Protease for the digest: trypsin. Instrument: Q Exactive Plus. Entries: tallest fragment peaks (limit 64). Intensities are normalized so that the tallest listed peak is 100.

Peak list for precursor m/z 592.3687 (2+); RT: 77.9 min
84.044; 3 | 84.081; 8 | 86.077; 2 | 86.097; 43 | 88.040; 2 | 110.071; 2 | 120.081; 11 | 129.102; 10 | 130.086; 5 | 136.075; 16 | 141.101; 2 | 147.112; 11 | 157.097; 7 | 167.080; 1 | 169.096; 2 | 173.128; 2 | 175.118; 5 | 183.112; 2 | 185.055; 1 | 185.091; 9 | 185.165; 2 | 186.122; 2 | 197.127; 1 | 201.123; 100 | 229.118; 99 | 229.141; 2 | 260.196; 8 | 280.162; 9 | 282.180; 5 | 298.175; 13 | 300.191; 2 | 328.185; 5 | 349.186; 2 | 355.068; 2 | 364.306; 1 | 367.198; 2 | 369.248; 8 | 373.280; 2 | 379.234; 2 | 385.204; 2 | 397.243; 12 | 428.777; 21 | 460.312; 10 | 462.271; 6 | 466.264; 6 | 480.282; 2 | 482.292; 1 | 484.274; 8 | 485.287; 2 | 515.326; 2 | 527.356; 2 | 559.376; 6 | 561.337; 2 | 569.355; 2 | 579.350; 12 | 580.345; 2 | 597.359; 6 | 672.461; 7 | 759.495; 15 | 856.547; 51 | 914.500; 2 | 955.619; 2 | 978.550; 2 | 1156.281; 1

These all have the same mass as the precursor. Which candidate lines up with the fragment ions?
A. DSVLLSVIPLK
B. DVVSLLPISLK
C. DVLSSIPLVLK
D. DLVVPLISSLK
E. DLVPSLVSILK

E, peptide DLVPSLVSILK. b and y ions that find a matching peak: 2 for A, 3 for B, 5 for C, 7 for D and 12 for E.

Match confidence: 99%
Explained peaks:
a2 201.123
b2 229.118
y8 856.547
immonium L/I 86.097
y8++ 428.777
y7 759.495
internal PSL 298.175
internal LVPS 397.243
y1 147.112
y4 460.312
y1-H2O 129.102
internal PS 185.091
internal PSL-H2O 280.162
internal PSLVS 484.274
immonium K-NH3 84.081
y2 260.196
y6 672.461
internal PS-CO 157.097
internal PSLVSI 597.359
y5 559.376
b3 328.185
y1-NH3 130.086
a1 88.040
y3 373.280
a3 300.191
y9 955.619
internal VP 197.127
internal PS-H2O 167.080